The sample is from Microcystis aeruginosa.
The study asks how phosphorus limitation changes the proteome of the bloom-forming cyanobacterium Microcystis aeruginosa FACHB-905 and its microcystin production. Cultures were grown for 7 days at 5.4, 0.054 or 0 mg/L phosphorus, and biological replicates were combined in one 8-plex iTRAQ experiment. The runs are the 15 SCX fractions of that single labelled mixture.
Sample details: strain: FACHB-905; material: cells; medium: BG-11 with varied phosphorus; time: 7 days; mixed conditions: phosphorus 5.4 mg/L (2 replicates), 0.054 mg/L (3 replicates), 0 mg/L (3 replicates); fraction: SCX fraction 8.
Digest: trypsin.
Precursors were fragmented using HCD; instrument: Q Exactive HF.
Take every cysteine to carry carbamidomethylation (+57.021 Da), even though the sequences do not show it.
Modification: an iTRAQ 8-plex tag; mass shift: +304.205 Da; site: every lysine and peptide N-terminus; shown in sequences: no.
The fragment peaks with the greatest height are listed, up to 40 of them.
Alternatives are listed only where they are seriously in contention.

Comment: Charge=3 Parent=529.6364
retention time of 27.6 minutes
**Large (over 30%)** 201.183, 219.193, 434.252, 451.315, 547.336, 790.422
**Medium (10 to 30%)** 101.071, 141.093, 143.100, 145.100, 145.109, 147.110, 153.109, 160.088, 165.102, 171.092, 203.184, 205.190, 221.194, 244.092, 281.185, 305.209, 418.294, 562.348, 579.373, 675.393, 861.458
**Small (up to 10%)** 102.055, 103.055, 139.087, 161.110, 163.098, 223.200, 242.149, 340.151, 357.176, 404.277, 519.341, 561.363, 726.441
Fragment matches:
y(1) +K	451.315
y(2) +Q	579.373
y(3) +F	726.441
b(1) +E	434.252
b(2) +L	547.336
b(3) +Q	675.393
b(4) +D	790.422
b(5) +A	861.458
y(2)-H2O	561.363
y(2)-NH3	562.348
a(2)	519.341
internal LQ	242.149
internal QD	244.092
internal LQD	357.176
Imm-Q	101.071
Imm-E	102.055
cleaved tag	305.209
Candidates, best first:
1. ELQDAFQK (confidence 99%)
Modified residues: only the fixed ones
Molecular formula: C57[13C]14H115N17[15N]2O21
Calculated monoisotopic mass: 1585.8925 Da
Error: -3.2 ppm
Share of listed intensity explained: 54%
Bonds covered: 7 of 7
Protein match: Nucleoid-associated protein MAE_23910 (MAE_23910, B0JH61)
Location: 16-23
Taxon: Microcystis aeruginosa
Precursor neutral mass: 1585.887 Da